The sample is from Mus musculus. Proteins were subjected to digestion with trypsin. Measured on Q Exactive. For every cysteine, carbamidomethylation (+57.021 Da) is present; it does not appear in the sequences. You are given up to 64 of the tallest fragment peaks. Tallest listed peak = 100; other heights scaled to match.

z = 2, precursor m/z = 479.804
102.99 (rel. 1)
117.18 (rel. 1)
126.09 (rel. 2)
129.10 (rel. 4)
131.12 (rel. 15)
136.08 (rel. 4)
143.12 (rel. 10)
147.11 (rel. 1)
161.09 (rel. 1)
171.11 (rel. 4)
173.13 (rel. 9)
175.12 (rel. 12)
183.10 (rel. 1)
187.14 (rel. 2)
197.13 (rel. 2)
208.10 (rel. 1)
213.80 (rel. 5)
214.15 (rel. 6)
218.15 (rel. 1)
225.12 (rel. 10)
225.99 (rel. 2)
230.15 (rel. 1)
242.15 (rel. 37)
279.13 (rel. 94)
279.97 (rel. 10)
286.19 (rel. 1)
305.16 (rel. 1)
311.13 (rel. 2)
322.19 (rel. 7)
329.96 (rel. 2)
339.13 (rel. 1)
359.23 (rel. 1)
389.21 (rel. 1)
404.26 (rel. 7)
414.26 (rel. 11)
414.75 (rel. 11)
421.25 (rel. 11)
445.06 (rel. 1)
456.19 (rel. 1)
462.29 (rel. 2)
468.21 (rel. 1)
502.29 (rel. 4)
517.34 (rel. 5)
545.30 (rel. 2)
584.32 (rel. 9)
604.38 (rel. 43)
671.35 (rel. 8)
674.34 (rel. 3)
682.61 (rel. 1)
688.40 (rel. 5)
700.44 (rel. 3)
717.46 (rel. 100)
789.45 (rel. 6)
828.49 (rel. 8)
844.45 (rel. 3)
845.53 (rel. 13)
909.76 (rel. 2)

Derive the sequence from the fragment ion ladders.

Precursor m/z = 479.804, charge = 2+, neutral mass = 957.593 Da.

y ladder from the C-terminus, baseline water + proton = 19.018:
y1 175.12: +156.10 = R
y3 404.26: +229.14 = perhaps K + T (order unknown)
y4 517.34: +113.08 = L/I
y5 604.38: +87.04 = S
y6 717.46: +113.08 = L/I
y7 845.53: +128.07 = Q
From the final y ion to the whole peptide (MH+): 113.07 = L/I

Result: LQLSL{229.14}R, incomplete where a mass is shown. Any L could be I.

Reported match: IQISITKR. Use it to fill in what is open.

229.14: TK, 229.143 by calculation
Total: 957.597 Da calculated, 957.593 Da from the precursor.

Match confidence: 0.99
Interpreted peaks:
ion	m/z
y1	175.12
a2	214.15
b2-NH3	225.12
int TK	230.15
b2	242.15
y2-NH3	286.19
y6²⁺	359.23
y3	404.26
y7-H2O²⁺	414.26
y7-NH3²⁺	414.75
y4	517.34
y5	604.38
y6-NH3	700.44
y6	717.46
y7-NH3	828.49
y7	845.53